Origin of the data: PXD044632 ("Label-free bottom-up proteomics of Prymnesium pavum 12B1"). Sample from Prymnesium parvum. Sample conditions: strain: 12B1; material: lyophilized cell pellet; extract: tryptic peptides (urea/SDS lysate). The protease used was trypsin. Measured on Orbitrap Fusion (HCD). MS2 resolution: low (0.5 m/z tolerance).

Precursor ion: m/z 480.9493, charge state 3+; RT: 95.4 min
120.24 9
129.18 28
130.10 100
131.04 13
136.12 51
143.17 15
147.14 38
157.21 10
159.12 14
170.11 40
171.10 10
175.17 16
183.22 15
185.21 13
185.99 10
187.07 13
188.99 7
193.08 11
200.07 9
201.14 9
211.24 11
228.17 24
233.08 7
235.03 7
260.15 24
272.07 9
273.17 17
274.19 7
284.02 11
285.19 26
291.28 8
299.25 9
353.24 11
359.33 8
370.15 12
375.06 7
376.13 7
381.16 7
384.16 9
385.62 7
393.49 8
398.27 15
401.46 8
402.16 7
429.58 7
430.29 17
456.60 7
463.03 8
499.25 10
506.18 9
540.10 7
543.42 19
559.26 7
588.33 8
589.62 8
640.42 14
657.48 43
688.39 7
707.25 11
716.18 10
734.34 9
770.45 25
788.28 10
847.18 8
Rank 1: LNAAEATINLGLIK [0.99]
Modifications: none
Calculated mass: 1439.8348 Da
Bond coverage: 10 of 13
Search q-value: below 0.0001
From protein: Fibronectin type-III domain-containing protein (AB1Y20_005162, A0AB34J5E3)
Protein positions: 564-577
Species: Prymnesium parvum
Order not shown by the fragments: L1-N2, A6-T7, G11-L12
Assignments: 147.14: y_1, 260.15: y_2, 430.29: y_4, 543.42: y_5, 657.48: y_6, 770.45: y_7, 228.17: b_2, 299.25: b_3, 370.15: b_4, 499.25: b_5, 130.10: y_1-NH3, 640.42: y_6-NH3, 200.07: a_2